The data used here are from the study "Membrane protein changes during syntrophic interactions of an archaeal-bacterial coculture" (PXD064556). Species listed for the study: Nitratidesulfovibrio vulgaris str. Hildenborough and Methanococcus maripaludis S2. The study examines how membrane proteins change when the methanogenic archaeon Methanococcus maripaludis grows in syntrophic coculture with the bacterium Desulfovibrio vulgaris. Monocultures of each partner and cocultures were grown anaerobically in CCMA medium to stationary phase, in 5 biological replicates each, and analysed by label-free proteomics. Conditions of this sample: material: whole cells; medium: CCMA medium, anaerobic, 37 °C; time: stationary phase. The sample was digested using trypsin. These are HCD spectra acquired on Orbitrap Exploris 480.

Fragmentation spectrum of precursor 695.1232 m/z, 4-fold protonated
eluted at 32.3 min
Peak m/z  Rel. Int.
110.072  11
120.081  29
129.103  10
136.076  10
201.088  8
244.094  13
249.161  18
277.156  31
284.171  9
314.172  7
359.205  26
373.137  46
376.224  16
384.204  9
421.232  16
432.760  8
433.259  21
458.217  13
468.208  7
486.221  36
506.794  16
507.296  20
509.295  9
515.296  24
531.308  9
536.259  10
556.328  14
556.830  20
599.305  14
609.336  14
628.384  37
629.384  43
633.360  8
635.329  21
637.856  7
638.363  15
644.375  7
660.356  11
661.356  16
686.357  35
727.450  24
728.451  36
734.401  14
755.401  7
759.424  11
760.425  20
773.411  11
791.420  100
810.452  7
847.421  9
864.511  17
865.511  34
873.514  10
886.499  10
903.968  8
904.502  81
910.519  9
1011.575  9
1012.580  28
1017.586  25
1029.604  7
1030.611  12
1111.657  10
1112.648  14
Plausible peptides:
* IVVTMQGKDRLDALTAFADNSPSSLK	60%
* another sequence or form	40%
Identified fragments: immonium F at 120.081, y1-H2O+ at 129.103, y5+ at 531.308, y8+ at 847.421
Probable co-eluting peptide: LYVFHVLGVPSR (2+, m/z 693.90): b2+ at 277.156, y3+ at 359.205, b3+ at 376.224, y5+ at 515.296, y7+ at 727.450, b6+ at 759.424, y9+ at 1011.575